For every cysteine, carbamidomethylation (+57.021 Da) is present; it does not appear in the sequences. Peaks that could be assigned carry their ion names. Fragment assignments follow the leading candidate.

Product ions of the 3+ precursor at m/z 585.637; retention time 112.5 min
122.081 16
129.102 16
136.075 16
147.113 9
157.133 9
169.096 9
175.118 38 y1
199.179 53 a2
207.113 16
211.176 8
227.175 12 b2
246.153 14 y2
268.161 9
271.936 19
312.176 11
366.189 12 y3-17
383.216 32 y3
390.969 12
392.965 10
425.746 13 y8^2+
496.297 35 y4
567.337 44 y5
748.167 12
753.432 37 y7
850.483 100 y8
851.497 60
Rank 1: LLQECNFPSVAIHAR
ID confidence: high, 99%
Modifications: only the fixed ones | Elemental formula: C77H123N23O22S

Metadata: Conditions of this sample: organism: marine phytoplankton community (marine metagenome); material: seawater particulate biomass on GFF filter; setting: coastal Antarctic surface ocean, shipboard incubation; treatment: iron + zinc. The protease here was trypsin. These spectra were measured on Orbitrap Fusion.